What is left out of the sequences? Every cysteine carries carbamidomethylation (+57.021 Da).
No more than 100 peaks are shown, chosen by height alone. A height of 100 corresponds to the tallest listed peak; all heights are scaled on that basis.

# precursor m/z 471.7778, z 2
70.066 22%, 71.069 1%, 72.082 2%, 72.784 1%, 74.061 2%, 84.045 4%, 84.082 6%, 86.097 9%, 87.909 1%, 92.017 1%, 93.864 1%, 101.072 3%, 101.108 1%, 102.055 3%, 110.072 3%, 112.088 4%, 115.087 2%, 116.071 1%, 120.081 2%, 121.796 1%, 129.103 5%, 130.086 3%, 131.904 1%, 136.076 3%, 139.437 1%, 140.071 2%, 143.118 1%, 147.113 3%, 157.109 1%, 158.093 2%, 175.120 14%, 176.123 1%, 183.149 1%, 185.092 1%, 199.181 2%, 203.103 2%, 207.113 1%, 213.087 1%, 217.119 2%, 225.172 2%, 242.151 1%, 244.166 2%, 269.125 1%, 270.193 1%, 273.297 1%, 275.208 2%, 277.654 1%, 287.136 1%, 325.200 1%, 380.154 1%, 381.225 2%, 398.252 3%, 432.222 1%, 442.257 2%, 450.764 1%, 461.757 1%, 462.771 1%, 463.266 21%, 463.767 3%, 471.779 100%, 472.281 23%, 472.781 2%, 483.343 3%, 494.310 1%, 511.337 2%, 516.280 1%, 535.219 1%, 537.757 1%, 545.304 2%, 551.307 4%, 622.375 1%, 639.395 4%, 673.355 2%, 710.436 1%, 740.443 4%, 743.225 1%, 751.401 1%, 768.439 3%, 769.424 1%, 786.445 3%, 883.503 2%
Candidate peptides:
- RLQIQER [99%]
Modifications: none | Explained intensity: 68% | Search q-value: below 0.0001 | Measured neutral mass: 941.541 Da | Residues whose order the peaks leave open: none
Ions assigned: p^2+ = 471.779, p^2+ isotope = 472.281, p-17^2+ = 463.266, y1 = 175.120, Imm-L/I = 86.097, Imm-E-18 = 84.045, Imm-R-17 = 112.088, b5 = 639.395, a6 = 740.443, y6 = 786.445, p-17^2+ isotope = 463.767, Imm-Q = 101.072, b3 = 398.252, Imm-E = 102.055, b6 = 768.439, a4 = 483.343, b4 = 511.337, y1-17 = 158.093, p^2+ 2nd isotope = 472.781, y4 = 545.304, b3-17 = 381.225, b2 = 270.193, b5-17 = 622.375, p-18^2+ = 462.771, y6-17 = 769.424, y1-18 = 157.109, b4-17 = 494.310, y3 = 432.222, y1 isotope = 176.123, y2-17 = 287.136

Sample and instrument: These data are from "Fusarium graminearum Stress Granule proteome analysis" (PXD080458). Biological source: Fusarium graminearum. Experimental condition: extract: stress granule-enriched fraction. Proteins were subjected to digestion with trypsin. Instrument for these spectra: Q Exactive.